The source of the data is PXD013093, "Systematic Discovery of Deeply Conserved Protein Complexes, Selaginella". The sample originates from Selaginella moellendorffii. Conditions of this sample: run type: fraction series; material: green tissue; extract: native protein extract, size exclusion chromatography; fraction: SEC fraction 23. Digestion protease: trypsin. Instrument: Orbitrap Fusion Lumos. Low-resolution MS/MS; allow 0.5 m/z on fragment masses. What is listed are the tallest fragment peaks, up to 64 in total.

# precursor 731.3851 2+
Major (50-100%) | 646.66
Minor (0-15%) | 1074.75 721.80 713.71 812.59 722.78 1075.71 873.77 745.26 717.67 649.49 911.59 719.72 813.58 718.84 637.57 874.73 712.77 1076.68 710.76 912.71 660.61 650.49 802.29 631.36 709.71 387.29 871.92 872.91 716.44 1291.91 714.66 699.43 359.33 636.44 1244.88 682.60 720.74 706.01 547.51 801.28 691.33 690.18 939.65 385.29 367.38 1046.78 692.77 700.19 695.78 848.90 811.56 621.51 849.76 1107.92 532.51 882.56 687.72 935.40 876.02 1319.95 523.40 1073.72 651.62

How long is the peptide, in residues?
A total of 15 residues.

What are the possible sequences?
1. AVPSGDSLVIM(+15.99)GTAK: 0.98

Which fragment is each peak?
646.66 y13^2 | 911.59 a10 | 699.43 a8 | 636.44 y6

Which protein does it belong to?
Ribonuclease (SELMODRAFT_165776, D8QXD4), residues 11 to 25; the same sequence is also encoded elsewhere (other genes: 1).

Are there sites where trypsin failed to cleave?
Count: 0.